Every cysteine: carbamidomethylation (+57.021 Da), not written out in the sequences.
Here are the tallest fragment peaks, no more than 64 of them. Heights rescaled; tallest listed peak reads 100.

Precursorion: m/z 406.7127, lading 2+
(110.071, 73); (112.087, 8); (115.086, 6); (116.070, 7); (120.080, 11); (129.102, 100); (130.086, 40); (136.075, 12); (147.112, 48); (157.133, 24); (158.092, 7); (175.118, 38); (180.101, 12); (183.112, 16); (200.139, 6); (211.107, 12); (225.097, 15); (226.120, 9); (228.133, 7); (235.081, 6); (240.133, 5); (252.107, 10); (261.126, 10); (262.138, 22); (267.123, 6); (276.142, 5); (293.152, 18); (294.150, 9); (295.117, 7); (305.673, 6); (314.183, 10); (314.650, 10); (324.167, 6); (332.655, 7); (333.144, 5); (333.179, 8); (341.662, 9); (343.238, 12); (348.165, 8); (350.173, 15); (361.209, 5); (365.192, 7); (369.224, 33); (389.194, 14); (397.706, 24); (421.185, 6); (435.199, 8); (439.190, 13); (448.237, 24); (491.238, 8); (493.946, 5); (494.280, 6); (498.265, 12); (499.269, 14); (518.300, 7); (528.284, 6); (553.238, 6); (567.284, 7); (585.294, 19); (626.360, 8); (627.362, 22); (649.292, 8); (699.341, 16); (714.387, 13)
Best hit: LNHSVDK
Estimated confidence: likely
Also possible: INHSVDK (unlikely)
Leucine and isoleucine cannot be told apart here.
Matched peaks, taking the likeliest candidate: 110.07 -> immonium H | 129.10 -> y1-H2O | 130.09 -> y1-NH3 | 147.11 -> y1 | 200.14 -> a2 | 211.11 -> b2-NH3 | 225.10 -> internal-HS | 228.13 -> b2 | 252.11 -> internal-NH | 262.14 -> y2 | 293.15 -> y5²⁺ | 324.17 -> internal-HSV | 341.66 -> y6-NH3²⁺ | 348.17 -> b3-NH3 | 350.17 -> y6²⁺ | 361.21 -> y3 | 365.19 -> b3 | 397.71 -> precursor-H2O²⁺ | 435.20 -> b4-NH3 | 439.19 -> internal-HSVD | 448.24 -> y4 | 567.28 -> y5-H2O | 585.29 -> y5 | 649.29 -> b6-NH3 | 699.34 -> y6

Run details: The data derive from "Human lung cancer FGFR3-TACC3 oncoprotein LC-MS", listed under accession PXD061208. Origin (species): Homo sapiens. RIPA lysis, anti-FLAG M2 bead immunoprecipitation, FASP trypsin digestion; nanoLC (C18, 60 min gradient) on Orbitrap Exploris 480 with FAIMS (-40/-60 V), DDA HCD, label-free. Sample details: strain: A549; material: cell lysate immunoprecipitate; genotype: FGFR3 overexpression; extract: anti-FLAG immunoprecipitation. The digest was prepared with trypsin. Recorded with HCD fragmentation (instrument: Orbitrap Exploris 480).